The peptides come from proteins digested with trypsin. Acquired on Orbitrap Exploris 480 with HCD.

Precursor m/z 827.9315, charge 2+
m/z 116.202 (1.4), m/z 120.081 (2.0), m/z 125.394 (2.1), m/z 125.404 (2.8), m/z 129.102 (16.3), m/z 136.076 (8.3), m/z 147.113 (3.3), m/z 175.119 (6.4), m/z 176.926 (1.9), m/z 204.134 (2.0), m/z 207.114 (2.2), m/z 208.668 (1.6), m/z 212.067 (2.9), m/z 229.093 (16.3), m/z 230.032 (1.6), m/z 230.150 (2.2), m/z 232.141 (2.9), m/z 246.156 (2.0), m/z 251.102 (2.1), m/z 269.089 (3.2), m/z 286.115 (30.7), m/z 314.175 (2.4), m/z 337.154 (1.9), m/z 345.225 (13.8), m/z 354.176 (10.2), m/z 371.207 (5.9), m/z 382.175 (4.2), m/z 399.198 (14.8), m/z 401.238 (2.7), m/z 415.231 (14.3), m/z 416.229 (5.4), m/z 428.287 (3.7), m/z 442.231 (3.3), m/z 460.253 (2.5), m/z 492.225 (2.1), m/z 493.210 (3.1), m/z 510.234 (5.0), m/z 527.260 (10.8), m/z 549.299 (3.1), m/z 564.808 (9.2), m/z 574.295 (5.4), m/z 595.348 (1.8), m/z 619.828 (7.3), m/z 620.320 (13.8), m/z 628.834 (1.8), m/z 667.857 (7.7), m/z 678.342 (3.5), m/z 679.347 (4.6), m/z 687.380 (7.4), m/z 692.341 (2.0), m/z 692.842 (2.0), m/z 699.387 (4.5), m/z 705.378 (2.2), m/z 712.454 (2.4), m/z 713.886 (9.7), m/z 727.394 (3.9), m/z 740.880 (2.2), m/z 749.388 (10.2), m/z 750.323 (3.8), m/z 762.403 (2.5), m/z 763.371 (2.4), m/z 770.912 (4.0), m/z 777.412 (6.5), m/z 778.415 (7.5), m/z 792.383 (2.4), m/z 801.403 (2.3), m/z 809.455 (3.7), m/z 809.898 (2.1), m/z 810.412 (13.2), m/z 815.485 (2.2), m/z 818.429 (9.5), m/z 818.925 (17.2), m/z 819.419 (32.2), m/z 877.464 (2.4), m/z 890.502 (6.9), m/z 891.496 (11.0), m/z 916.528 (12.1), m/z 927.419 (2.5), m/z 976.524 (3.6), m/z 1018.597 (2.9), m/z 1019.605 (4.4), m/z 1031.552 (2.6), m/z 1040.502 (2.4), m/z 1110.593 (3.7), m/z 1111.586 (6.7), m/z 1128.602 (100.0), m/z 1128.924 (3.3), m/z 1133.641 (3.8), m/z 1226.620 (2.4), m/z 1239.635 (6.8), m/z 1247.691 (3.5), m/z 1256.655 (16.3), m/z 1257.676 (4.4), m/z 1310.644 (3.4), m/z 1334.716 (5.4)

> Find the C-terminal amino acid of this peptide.
Residue: arginine (R).

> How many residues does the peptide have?
It contains 15 residues.

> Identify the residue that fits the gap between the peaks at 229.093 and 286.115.
The gap is 57.022, which matches glycine (G), residue mass 57.021.

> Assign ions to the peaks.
[(175.119, "y1+"), (232.141, "y2+"), (345.225, "y3+"), (460.253, "y4+"), (574.295, "y5+"), (687.380, "y6+"), (815.485, "y7+"), (916.528, "y8+"), (1031.552, "y9+"), (1128.602, "y10+"), (564.808, "y10++"), (1256.655, "y11+"), (628.834, "y11++"), (713.886, "y13++"), (770.912, "y14++"), (229.093, "b2+"), (286.115, "b3+"), (399.198, "b4+"), (527.260, "b5+"), (1310.644, "b12+"), (740.880, "b14++"), (1110.593, "y10-H2O+"), (1111.586, "y10-NH3+"), (1239.635, "y11-NH3+"), (619.828, "y11-H2O++"), (620.320, "y11-NH3++"), (705.378, "y13-NH3++"), (762.403, "y14-NH3++"), (212.067, "b2-NH3+"), (269.089, "b3-NH3+"), (382.175, "b4-NH3+"), (510.234, "b5-NH3+"), (371.207, "a4+"), (818.925, "prec-H2O++"), (819.419, "prec-NH3++"), (230.150, "int. TK"), (442.231, "int. PN(deam)TK")]

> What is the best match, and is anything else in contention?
{"NNGLQPN(deam)TKLNDLGR": "99%"}

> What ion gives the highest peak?
That peak, m/z 1128.602, is y10+: the last 10 residues (PNTKLNDLGR), charge 1+.

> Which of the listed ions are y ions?
y1, y2, y3, y4, y5, y6, y7, y8, y9, y10, y11, y13 and y14.

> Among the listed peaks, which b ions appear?
b2, b3, b4, b5, b12 and b14.

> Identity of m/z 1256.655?
m/z 1256.655 is identified as y11+, representing the last 11 residues (QPNTKLNDLGR), charge 1+.